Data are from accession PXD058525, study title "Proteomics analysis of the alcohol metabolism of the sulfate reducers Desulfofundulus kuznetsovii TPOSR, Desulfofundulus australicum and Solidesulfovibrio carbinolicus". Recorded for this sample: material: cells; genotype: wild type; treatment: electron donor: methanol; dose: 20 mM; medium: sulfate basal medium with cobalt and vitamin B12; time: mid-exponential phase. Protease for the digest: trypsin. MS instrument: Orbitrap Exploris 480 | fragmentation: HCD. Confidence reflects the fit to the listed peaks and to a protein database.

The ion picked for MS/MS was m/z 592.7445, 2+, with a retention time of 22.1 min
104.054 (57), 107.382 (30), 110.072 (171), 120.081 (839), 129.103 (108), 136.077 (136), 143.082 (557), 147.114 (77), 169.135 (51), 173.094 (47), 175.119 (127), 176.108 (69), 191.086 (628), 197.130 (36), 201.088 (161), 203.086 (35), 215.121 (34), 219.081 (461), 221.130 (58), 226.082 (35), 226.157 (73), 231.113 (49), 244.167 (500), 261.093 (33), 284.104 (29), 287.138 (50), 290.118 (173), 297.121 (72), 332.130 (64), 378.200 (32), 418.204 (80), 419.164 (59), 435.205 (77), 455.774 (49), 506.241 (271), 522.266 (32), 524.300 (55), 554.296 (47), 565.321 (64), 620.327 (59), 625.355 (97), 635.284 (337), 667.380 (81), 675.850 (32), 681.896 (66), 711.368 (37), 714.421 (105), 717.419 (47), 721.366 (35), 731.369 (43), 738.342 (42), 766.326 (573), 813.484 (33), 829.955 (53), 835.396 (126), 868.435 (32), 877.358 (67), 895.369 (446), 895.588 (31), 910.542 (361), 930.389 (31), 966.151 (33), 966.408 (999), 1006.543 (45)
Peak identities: 104.05: imm(M); 173.09: int(AE-CO); 175.12: y1; 191.09: a2; 201.09: int(AE); 203.09: int(MA); 219.08: b2; 261.09: int(EM); 287.14: y2-NH3; 290.12: b3; 332.13: int(MAE); 419.16: b4; 435.21: y3; 506.24: y4; 635.28: y5; 766.33: y6; 877.36: y7-H2O; 895.37: y7; 966.41: y8
Best candidate: SMAEMEAMER (prob. 99%)
Modified residues: none
Precursor error: +6.1 ppm
Matched intensity: 50%
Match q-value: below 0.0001
Precursor neutral mass: 1183.474 Da
Residues whose order the peaks leave open: S1-M2, M8-E9